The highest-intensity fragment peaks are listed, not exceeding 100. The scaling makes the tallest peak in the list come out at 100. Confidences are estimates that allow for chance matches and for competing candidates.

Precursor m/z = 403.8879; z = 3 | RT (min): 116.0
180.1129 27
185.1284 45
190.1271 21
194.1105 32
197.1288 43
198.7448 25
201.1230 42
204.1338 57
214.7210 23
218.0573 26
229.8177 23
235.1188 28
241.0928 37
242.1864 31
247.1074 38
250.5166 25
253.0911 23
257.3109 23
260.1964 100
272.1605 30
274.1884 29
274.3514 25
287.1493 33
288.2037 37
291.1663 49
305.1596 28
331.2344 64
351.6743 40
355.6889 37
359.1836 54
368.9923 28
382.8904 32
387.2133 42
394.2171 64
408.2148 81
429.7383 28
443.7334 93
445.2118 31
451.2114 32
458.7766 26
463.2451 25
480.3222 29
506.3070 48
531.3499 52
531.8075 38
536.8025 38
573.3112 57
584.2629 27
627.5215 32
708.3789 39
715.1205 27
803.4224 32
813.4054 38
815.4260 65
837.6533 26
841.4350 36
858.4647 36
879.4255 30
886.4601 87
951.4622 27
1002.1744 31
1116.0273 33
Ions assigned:
  242.1864 y2-18
  260.1964 y2
  331.2344 y3
  387.2133 b3-64
  451.2114 b3
  531.3499 y5
  531.8075 y9^2+
  815.4260 b7-64
  879.4255 b7
  886.4601 b8-64
Likeliest peptide: M(ox)FRPMSLALK (prob. 0.85) / something else (prob. 0.15)
Molecular formula: C54H92N14O13S2 | Calculated monoisotopic mass: 1208.6410 Da | Precursor error: +0.7 ppm | Explained intensity: 22%

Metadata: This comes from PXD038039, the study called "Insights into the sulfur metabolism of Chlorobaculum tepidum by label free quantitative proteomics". The biological material was derived from Chlorobaculum tepidum TLS. Conditions of this sample: material: whole cell lysate; time: 40 hours post incubation. Proteins were proteolysed with trypsin. Fragmentation method: HCD.